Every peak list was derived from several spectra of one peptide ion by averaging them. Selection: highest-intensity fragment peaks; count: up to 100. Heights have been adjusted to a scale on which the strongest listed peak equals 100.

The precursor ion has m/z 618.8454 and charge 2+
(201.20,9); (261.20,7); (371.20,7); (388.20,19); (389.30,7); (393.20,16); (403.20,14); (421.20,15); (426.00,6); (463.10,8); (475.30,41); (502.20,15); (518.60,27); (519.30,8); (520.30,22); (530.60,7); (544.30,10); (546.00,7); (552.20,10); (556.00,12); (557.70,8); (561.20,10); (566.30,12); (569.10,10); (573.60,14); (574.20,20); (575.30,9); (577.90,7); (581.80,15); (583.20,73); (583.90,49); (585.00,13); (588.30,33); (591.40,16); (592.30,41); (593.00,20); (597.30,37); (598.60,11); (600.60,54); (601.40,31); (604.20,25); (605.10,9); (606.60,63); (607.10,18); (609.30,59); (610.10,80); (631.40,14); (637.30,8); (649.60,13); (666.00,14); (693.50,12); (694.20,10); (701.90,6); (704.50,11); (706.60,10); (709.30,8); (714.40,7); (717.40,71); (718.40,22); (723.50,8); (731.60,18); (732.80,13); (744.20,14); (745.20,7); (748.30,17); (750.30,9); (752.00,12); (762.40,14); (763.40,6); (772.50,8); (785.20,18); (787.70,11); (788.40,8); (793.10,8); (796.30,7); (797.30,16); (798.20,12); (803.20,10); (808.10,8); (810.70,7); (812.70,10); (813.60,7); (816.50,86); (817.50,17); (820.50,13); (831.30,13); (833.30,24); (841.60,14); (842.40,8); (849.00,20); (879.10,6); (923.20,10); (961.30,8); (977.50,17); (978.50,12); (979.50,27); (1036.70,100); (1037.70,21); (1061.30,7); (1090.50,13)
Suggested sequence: SLGYVEISQLK
Match probability: 99%
Matched intensity: 36% | Bonds covered: 9 of 10 | Organism: Schizosaccharomyces pombe
Annotation: 1036.70 -> y9, 816.50 -> y7, 610.10 -> precursor-H2O++, 717.40 -> y6, 475.30 -> y4, 588.30 -> y5, 979.50 -> y8, 520.30 -> b5, 718.40 -> y6 13C, 1037.70 -> y9 13C, 388.20 -> y3, 817.50 -> y7 13C, 977.50 -> b9, 393.20 -> a4, 421.20 -> b4, 403.20 -> b4-H2O, 762.40 -> b7, 1090.50 -> b10, 978.50 -> b9 13C, 201.20 -> b2, 389.30 -> y3 13C, 371.20 -> y3-NH3, 763.40 -> b7 13C

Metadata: The sample was obtained from Schizosaccharomyces pombe. Fragmentation used: CID. The fragment scans are low resolution (about ±0.5 m/z).